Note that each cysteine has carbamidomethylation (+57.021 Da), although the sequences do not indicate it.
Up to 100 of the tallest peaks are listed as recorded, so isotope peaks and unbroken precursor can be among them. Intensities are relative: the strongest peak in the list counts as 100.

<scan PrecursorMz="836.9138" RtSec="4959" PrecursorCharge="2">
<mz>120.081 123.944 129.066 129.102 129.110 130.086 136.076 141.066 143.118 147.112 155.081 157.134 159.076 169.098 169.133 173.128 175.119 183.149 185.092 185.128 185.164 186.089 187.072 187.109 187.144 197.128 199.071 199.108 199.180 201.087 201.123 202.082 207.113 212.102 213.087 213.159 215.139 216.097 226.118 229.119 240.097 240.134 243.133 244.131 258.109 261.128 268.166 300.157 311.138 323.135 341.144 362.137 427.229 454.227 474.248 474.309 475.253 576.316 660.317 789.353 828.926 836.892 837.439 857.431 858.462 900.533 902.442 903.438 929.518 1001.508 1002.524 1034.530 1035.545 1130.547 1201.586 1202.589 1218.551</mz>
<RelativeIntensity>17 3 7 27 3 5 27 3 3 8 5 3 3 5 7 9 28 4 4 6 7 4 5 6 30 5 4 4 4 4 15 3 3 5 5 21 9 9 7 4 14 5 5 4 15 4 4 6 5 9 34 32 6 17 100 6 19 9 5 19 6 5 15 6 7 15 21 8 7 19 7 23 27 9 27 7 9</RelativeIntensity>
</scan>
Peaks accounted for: 175.119 -> y_1 +R; 474.248 -> y_4 +PAM; 660.317 -> y_6 +AD; 789.353 -> y_7 +E; 902.442 -> y_8 +L; 1001.508 -> y_9 +V; 1130.547 -> y_10 +E; 1201.586 -> y_11 +A; 258.109 -> b_2 +EQ; 240.097 -> b_2-H2O; 341.144 -> b_3-H2O; 454.227 -> b_4-H2O; 300.157 -> internal AEV; 475.253 -> y_4+i; 903.438 -> y_8+i; 1202.589 -> y_11+i
Proposed peptides:
* EQTIAEVLEADPAMR | 99%
Chemical formula: C70H117N19O26S
Calculated monoisotopic mass: 1671.8138 Da
Precursor mass error: -0.4 ppm
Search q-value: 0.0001

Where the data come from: Organism: Phaeocystis antarctica. For digestion, trypsin was used. Spectrometer: Q Exactive.